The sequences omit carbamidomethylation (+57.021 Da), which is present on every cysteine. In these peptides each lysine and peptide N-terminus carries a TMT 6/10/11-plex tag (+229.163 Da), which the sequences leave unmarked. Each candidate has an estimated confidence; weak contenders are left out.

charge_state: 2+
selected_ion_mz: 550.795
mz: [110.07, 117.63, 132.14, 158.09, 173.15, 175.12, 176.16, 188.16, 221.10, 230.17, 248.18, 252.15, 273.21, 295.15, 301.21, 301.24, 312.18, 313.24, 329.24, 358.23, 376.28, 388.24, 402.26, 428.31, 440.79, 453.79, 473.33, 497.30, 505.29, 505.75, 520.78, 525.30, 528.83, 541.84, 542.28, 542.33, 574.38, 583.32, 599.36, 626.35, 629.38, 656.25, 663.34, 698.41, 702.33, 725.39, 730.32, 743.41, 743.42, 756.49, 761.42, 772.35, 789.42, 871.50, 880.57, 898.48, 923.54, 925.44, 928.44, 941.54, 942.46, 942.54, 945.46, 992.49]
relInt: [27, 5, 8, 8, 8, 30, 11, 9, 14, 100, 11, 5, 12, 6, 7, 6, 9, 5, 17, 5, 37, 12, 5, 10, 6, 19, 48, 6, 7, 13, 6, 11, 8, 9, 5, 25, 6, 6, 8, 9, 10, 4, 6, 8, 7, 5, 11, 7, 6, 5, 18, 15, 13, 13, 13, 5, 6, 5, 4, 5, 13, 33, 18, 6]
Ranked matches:
- VVNSCHR (0.95)
Modified residues: only the fixed ones | Theoretical neutral mass: 1099.5760 Da | Bonds covered: 5 of 6 | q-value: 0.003 | Organism: Homo sapiens | Neutral mass: 1099.575 Da
Explained peaks: 110.07 [imm. H] | 158.09 [y1-NH3] | 175.12 [y1] | 230.17 [tag ion] | 295.15 [y2-NH3] | 301.24 [a1] | 312.18 [y2] | 329.24 [b1] | 428.31 [b2] | 542.28 [precursor-NH3(2+)] | 629.38 [b4] | 656.25 [y5-NH3] | 761.42 [a5] | 772.35 [y6] | 789.42 [b5]

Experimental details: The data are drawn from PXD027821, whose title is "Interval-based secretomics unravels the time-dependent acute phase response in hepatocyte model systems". The sample material stems from Homo sapiens. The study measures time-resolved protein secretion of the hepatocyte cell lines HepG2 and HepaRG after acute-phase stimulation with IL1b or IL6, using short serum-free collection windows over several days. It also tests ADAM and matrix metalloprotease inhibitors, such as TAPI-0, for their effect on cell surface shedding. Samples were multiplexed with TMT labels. Digested with trypsin. MS/MS acquired on Q Exactive.